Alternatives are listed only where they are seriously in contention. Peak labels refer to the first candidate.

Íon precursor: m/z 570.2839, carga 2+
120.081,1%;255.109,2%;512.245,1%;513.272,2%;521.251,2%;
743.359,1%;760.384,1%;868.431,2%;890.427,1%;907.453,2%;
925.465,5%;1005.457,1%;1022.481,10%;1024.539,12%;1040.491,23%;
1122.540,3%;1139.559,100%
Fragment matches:
ion	m/z
immonium F	120.08
b2-NH3	255.11
b6-NH3	743.36
b6	760.38
y7	868.43
b7-NH3	890.43
b7	907.45
b8-NH3	1005.46
b8	1022.48
y8	1024.54
prec	1139.56
Ranking: {"DRFQGRFDV": 0.99}
Modified residues: none
Molecular formula: C50H74N16O15
Calculated mass: 1138.5520 Da
Share of listed intensity explained: 78%
Backbone bonds with an ion: 5 of 8
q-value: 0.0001
Protein: Sodium/potassium-transporting ATPase subunit beta-1 (ATP1B1, P05026)
Residues: 289-297
Precursor neutral mass: 1138.553 Da
Order taken from the database: F3-R6

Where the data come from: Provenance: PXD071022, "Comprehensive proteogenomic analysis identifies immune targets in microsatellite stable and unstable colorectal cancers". The biological material was derived from Homo sapiens. Recorded for this sample: material: primary tumor tissue (colon); clinical group: colorectal adenocarcinoma; extract: HLA class I peptides (W6/32 immunoprecipitation). The analysis was done without digesting the sample with a protease. The instrument was Orbitrap Ascend.